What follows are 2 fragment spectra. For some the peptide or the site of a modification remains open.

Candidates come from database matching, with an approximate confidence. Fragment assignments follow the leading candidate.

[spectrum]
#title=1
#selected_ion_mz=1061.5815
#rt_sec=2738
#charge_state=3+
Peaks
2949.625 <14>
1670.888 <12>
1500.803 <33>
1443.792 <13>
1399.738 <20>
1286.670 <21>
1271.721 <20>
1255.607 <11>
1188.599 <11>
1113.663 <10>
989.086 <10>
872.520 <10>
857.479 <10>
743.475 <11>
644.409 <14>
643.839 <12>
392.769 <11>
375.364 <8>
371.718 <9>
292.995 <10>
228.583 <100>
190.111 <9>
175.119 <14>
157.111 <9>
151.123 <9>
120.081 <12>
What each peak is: 175.119 y1 +R, 644.409 y6, 743.475 y7 +V, 872.520 y8 +E, 1113.663 y10 +LQ, 1271.721 y12 +GT, 1443.792 y14 +GD, 1500.803 y15 +G, 1670.888 y17 +VA, 857.479 b7, 1286.670 b11, 643.839 b11++, 1399.738 b12 +I
Candidate peptides: {"KLLELMENTDVIIVAGGDGTLQEVVTGVLR": 0.90}
Species: Homo sapiens | Measured neutral mass: 3181.723 Da

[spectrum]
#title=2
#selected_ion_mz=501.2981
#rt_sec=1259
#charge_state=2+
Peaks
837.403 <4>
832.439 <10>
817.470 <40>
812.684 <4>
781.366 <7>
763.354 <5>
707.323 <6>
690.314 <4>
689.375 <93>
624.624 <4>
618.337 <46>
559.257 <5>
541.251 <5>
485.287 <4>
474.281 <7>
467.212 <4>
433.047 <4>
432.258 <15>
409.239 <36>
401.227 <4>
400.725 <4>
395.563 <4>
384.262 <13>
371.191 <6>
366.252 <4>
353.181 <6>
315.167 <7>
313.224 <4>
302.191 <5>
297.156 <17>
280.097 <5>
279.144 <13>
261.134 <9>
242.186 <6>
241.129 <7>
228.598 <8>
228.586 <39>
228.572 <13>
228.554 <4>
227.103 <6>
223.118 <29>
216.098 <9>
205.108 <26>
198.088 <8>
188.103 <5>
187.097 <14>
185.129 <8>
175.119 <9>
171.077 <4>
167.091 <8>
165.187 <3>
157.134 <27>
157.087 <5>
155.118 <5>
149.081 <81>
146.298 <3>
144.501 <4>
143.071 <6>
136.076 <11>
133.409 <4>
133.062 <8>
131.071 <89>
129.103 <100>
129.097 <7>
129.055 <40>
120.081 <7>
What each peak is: 175.119 y1 +R, 432.258 y4 +SVA, 618.337 y5 +W, 689.375 y6 +A, 817.470 y7 +K, 409.239 y7++, 185.129 b2 +AL, 313.224 b3 +K, 384.262 b4 +A, 400.725 y7-NH3++, 366.252 b4-H2O, 157.134 a2
Candidate peptides: {"ALKAWSVAR": 0.80}
Measured neutral mass: 1000.582 Da

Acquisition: Sample from Homo sapiens. The sample: material: stress granule immunoprecipitate; treatment: beads only control; stress: sodium arsenite 0.5 mM. Protease for the digest: trypsin. Mass spectrometer: Orbitrap Exploris 480. Fragmentation method: HCD.